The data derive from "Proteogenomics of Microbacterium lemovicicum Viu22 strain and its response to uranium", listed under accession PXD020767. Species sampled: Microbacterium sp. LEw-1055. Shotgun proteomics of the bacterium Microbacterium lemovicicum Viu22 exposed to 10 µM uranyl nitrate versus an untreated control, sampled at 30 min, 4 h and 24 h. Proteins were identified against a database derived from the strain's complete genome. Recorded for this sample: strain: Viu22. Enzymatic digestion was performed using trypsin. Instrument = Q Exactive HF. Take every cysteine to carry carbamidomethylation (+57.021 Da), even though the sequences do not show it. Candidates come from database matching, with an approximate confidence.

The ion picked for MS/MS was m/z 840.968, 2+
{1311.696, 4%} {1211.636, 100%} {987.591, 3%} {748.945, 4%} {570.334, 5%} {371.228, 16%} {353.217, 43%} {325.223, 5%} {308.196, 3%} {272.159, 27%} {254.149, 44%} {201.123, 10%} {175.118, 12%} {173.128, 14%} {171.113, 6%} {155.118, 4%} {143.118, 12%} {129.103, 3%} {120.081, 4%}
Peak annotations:
175.12 → y1
570.33 → y6
1211.64 → y13
171.11 → b2
272.16 → b3
371.23 → b4
254.15 → b3-H2O
353.22 → b4-H2O
143.12 → a2
173.13 → int. TV-CO
201.12 → int. TV
Call: GITVVPGSGTLEAGPAVR
Confidence: high, 90%
Chemical formula: C73H125N21O24 | Monoisotopic mass: 1679.9206 Da | Explained intensity: 90% | Measured neutral mass: 1679.921 Da | Residues the ladder does not order: G1-I2, P6-E12, A13-V17